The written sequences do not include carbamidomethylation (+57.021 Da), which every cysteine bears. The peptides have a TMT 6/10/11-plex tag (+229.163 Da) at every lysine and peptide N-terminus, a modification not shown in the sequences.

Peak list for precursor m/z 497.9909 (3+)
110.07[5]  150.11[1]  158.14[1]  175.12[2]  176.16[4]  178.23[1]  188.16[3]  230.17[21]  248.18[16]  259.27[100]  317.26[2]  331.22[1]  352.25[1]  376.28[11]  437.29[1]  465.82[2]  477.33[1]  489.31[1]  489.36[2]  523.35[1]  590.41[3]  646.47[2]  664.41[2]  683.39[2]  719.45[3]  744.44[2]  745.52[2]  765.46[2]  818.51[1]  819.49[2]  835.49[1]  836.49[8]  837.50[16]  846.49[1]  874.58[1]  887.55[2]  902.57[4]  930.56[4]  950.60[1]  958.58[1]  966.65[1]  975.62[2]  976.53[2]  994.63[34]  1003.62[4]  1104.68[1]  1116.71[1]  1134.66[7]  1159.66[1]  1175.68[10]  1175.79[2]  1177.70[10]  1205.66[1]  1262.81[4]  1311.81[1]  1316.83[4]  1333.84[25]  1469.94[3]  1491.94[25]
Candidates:
1. SKVETIK | 0.90
Formula: C59[13C]12H125N12[15N]3O18
Matched intensity: 15%
Backbone bonds with an ion: 5 of 6
From protein: Probable spore germination lipoprotein YlaJ (ylaJ, O07634)
Precursor neutral mass: 1490.951 Da
Order not fixed by the main ion series: K2-V3
Matched peaks:
110.07[5] [?]  150.11[1] [?]  158.14[1] [?]  175.12[2] [?]  176.16[4] [?]  178.23[1] [?]  188.16[3] [?]  230.17[21] [whole tag]  248.18[16] [?]  259.27[100] [?]  317.26[2] [?]  331.22[1] [?]  352.25[1] [?]  376.28[11] [y1]  437.29[1] [?]  465.82[2] [?]  477.33[1] [?]  489.31[1] [?]  489.36[2] [y2]  523.35[1] [?]  590.41[3] [y3]  646.47[2] [a2]  664.41[2] [?]  683.39[2] [?]  719.45[3] [y4]  744.44[2] [?]  745.52[2] [?]  765.46[2] [?]  818.51[1] [?]  819.49[2] [?]  835.49[1] [?]  836.49[8] [?]  837.50[16] [?]  846.49[1] [?]  874.58[1] [a4]  887.55[2] [?]  902.57[4] [b4]  930.56[4] [?]  950.60[1] [?]  958.58[1] [?]  966.65[1] [?]  975.62[2] [a5]  976.53[2] [?]  994.63[34] [?]  1003.62[4] [b5]  1104.68[1] [?]  1116.71[1] [b6]  1134.66[7] [?]  1159.66[1] [?]  1175.68[10] [?]  1175.79[2] [y6]  1177.70[10] [?]  1205.66[1] [?]  1262.81[4] [?]  1311.81[1] [?]  1316.83[4] [?]  1333.84[25] [?]  1469.94[3] [?]  1491.94[25] [?]

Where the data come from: Organism: Bacillus subtilis PY79. Recorded for this sample: strain: PY79; material: mature spores; extract: high pH reversed-phase peptide fraction; fraction: 7. Proteins were cut into peptides with trypsin. The mass spectrometer was Orbitrap Fusion.